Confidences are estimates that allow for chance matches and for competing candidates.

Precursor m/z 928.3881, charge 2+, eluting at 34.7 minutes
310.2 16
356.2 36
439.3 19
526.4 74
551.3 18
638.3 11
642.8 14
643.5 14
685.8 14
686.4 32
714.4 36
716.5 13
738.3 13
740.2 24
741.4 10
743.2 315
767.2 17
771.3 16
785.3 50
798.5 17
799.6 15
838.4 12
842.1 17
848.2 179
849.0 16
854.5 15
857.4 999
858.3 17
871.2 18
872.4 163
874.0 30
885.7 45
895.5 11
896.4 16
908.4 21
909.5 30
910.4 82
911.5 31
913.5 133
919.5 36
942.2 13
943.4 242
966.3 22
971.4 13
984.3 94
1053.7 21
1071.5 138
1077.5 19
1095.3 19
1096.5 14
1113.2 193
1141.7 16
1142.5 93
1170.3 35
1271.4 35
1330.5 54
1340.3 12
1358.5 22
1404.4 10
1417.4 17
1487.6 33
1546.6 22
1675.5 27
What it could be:
#1 AAPEESEAQAEGC[Carbamidomethyl]SEER[Label:13C(6)], probability 0.99
Modifications: carbamidomethylation on C13 and a heavy SILAC label on R17
Elemental formula: C65[13C]6H112N22O34S
Protein: H/ACA ribonucleoprotein complex subunit 2 (Nhp2, Q9CRB2)
Residues: 6-22
Organism: Mus musculus
Marked peaks: 526.4 [y_4]; 743.2 [y_6]; 872.4 [y_7]; 943.4 [y_8]; 1071.5 [y_9]; 1142.5 [y_10]; 1271.4 [y_11]; 1358.5 [y_12]; 1487.6 [y_13]; 857.4 [y_15 2+]; 714.4 [b_7]; 785.3 [b_8]; 913.5 [b_9]; 984.3 [b_10]; 1113.2 [b_11]; 1170.3 [b_12]; 1330.5 [b_13]; 1546.6 [b_15]; 1675.5 [b_16]; 848.2 [y_15-H2O 2+]; 966.3 [b_10-H2O]; 919.5 [precursor-H2O 2+]

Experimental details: In terms of species, the sample is from Mus musculus. The sample: strain: TtT/GF; material: cultured cells; silac mix: vehicle (light) and SB431542 TGFβ receptor I inhibitor (heavy); fraction: fraction 1. Digestion of the proteins employed trypsin. Source instrument: LTQ Orbitrap. Fragments were measured at unit resolution, so match them within 0.5 m/z.